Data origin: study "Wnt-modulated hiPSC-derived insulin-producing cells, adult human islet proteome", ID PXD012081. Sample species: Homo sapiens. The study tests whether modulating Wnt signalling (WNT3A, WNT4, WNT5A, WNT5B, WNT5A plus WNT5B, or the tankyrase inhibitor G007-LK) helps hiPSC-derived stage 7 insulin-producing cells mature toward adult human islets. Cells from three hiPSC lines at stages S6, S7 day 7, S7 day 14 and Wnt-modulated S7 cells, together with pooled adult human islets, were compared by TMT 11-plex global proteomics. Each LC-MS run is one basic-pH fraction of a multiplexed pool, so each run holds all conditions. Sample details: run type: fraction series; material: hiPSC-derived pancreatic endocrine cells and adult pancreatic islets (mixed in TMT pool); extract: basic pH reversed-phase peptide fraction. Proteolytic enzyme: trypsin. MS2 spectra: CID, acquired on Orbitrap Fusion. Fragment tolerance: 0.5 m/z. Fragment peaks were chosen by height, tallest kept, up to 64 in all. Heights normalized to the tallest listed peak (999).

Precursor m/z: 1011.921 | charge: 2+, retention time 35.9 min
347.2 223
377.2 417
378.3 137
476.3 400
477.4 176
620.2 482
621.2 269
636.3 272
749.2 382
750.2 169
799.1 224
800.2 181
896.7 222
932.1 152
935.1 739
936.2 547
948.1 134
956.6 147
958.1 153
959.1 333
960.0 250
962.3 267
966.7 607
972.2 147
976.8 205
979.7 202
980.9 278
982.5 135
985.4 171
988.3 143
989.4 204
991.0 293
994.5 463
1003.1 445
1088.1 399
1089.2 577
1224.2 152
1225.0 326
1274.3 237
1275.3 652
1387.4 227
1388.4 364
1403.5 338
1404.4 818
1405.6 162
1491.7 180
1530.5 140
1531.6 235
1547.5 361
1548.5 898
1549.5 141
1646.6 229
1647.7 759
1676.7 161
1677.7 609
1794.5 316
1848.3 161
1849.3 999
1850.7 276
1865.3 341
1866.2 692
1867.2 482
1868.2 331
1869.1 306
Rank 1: (+229.16)-FVC(+57.02)YC(+57.02)EGEESGEGDR
Assignment confidence: 99%
Chemical formula: C80[13C]4H124N21[15N]O32S2
Matched intensity: 29%
Bonds covered: 7 of 14
Measured neutral mass: 2021.827 Da
Order not fixed by the main ion series: V2-C3, C5-E6, G7-E8, S10-E12, G13-R15
What each peak is: 347.2 y_3 | 377.2 b_1 | 378.3 b_1 13C | 476.3 b_2 or y_4 | 620.2 y_6 | 636.3 b_3 | 749.2 y_7 | 750.2 y_7 13C | 799.1 b_4 | 935.1 y_9 | 936.2 y_9 13C | 1003.1 prec-H2O 2+ | 1224.2 y_11 | 1274.3 b_8 | 1387.4 y_12 | 1403.5 b_9 | 1530.5 y_13-NH3 or b_11-NH3 | 1547.5 y_13 or b_11 | 1646.6 y_14 | 1676.7 b_12